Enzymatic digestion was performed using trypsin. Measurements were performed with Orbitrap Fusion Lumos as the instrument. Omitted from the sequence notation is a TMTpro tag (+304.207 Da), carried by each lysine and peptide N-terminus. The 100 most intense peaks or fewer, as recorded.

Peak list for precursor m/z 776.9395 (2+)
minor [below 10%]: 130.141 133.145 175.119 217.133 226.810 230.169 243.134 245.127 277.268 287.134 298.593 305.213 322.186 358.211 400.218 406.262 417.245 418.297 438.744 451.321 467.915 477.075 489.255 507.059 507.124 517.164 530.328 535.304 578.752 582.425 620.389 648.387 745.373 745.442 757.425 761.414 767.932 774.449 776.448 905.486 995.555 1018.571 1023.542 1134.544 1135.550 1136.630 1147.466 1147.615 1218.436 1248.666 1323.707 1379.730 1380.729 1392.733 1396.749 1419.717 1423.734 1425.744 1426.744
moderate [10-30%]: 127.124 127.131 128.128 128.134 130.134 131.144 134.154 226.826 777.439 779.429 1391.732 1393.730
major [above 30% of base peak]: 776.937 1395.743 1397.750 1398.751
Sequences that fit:
* TEIMPFLLER 0.99
Calculated mass: 1551.8655 Da | Matched intensity: 55% | Bond coverage: 7 of 9 | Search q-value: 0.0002
Fragment assignments:
- reporter, 127.12
- reporter, 127.13
- reporter, 128.13
- reporter, 128.13
- reporter, 130.13
- reporter, 130.14
- reporter, 131.14
- reporter, 133.15
- reporter, 134.15
- y1, 175.12
- y2-NH3, 287.13
- intact tag, 305.21
- internal-PFL, 358.21
- y3-NH3, 400.22
- b1, 406.26
- y3, 417.25
- internal-IMPF, 489.26
- y4, 530.33
- b2, 535.30
- a3, 620.39
- b3, 648.39
- y6-NH3, 757.43
- b4-H2O, 761.41
- prec-H2O^2+, 767.93
- y6, 774.45
- prec^2+, 776.94
- prec^2+ isotope, 777.44
- b4, 779.43
- y7, 905.49
- a6, 995.56
- y8, 1018.57
- b6, 1023.54
- b7, 1136.63
- y9, 1147.62